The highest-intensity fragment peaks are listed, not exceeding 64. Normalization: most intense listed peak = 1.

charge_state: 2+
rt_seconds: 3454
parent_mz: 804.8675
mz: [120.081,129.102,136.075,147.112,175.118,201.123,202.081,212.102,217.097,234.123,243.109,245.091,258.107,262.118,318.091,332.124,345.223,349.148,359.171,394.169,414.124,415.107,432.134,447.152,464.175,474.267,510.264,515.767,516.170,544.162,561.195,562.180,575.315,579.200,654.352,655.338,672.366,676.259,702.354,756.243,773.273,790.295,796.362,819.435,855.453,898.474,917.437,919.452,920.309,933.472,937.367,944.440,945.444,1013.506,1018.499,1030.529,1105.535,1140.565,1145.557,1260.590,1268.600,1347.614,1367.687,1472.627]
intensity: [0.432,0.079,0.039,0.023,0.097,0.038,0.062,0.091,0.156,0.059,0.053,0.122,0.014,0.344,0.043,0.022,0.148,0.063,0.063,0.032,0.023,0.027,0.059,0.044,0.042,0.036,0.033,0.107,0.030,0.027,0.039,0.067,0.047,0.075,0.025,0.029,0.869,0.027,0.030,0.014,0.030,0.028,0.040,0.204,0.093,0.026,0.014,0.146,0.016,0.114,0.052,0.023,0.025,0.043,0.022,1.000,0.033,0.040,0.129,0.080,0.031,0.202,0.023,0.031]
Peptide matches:
* FNSDDPNFPTEGLR | secure, 99%
Modifications: none
Theoretical neutral mass: 1607.7216 Da
Precursor mass error: -0.7 ppm
Intensity explained: 81%
Marked peaks: 1030.529 is y9; 672.366 is y6; 120.081 is immonium F; 262.118 is b2; 819.435 is y7; 1347.614 is y12; 345.223 is y3; 1145.557 is y10; 245.091 is b2-NH3; 933.472 is y8; 515.767 is y9²⁺; 175.118 is y1; 212.102 is int. PN; 1260.590 is y11; 579.200 is b5; 562.180 is b5-NH3; 359.171 is int. PNF; 349.148 is b3; 202.081 is int. NS; 234.123 is a2; 432.134 is int. NSDD; 937.367 is b8; 575.315 is y5; 447.152 is b4-NH3; 318.091 is int. SDD; 1013.506 is y9-NH3; 464.175 is b4; 561.195 is b5-H2O; 474.267 is y4; 773.273 is b7-NH3; 655.338 is y6-NH3; 790.295 is b7; 676.259 is b6; 654.352 is y6-H2O; 332.124 is b3-NH3

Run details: The origin of the sample is Nasonia vitripennis. Digestion of the proteins employed trypsin. Analysis was carried out on Q Exactive HF.